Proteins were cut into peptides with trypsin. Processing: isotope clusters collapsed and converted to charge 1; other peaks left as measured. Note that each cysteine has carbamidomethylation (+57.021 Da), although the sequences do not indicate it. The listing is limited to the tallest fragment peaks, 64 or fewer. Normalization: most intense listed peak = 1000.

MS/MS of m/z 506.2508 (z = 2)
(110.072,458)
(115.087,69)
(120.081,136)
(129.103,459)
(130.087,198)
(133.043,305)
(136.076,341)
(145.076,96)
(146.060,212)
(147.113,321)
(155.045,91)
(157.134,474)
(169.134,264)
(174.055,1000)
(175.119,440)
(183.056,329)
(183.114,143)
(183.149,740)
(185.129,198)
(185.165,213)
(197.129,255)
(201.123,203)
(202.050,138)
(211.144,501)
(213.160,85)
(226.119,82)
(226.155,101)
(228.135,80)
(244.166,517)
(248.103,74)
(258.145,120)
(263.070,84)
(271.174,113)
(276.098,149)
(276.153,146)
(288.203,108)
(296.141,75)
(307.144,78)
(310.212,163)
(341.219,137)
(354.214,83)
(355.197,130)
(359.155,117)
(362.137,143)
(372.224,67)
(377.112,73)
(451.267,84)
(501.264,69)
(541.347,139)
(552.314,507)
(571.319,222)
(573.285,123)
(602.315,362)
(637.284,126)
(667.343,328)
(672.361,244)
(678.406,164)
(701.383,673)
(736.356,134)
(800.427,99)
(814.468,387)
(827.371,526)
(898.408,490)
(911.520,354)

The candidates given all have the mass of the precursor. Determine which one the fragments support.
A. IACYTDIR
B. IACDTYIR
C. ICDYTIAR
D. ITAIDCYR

B, peptide IACDTYIR. Matched b and y ions: 6 for A, 8 for B, 2 for C and 2 for D.

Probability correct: 99%
Peak annotations: 133.04: Imm-C(cam) | 136.08: Imm-Y | 157.13: a2 | 175.12: y1 | 185.13: b2 | 271.17: y2-17 | 288.20: y2 | 377.11: int(CDT) | 451.27: y3 | 552.31: y4 | 667.34: y5 | 827.37: y6 | 898.41: y7